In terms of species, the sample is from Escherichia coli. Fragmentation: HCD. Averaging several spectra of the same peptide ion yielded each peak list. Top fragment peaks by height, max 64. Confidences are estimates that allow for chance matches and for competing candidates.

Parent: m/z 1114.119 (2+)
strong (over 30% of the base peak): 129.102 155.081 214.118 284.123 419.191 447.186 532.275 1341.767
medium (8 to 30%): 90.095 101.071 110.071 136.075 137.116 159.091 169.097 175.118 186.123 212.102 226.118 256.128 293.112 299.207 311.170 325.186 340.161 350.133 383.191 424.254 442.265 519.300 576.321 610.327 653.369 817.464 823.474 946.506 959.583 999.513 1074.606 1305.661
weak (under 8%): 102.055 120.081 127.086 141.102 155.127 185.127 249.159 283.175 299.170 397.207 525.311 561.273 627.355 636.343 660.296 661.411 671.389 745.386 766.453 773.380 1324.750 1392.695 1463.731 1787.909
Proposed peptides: {"GGVIPGEYIPAVDK[Label:13C(6)15N(2)]GIQEQLK[Label:13C(6)15N(2)]": "confident, 98%"}
Formula: C88[13C]12H163N21[15N]4O31
Theoretical neutral mass: 2226.2231 Da
Cleavages seen: 11 of 20
Source protein: Elongation factor G (fusA, P0A6M8)
Organism: Escherichia coli
Order not shown by the fragments: G1-V3, I4-P5, G6-Y8, P10-V12, E18-L20
Marked peaks:
- int PGEY, 447.19
- int PGE, 284.12
- b3, 214.12
- y12, 1341.77
- y8, 959.58
- imm(Y), 136.08
- y7, 823.47
- a3, 186.12
- y1-H2O, 137.12
- int PAVD, 383.19
- int GEY, 350.13
- int PAVDK[Label:13C(6)15N(2)], 519.30
- y5, 653.37
- y9, 1074.61
- int PAVDK[Label:13C(6)15N(2)]G, 576.32
- imm(Q), 101.07
- b5, 424.25
- b8, 773.38
- y5-NH3, 636.34
- y12 2+, 671.39
- y1, 155.13
- y4, 525.31
- a8, 745.39
- imm(E), 102.06
- int GIQ, 299.17
- y12-NH3, 1324.75
- int IPGE, 397.21
- y6, 766.45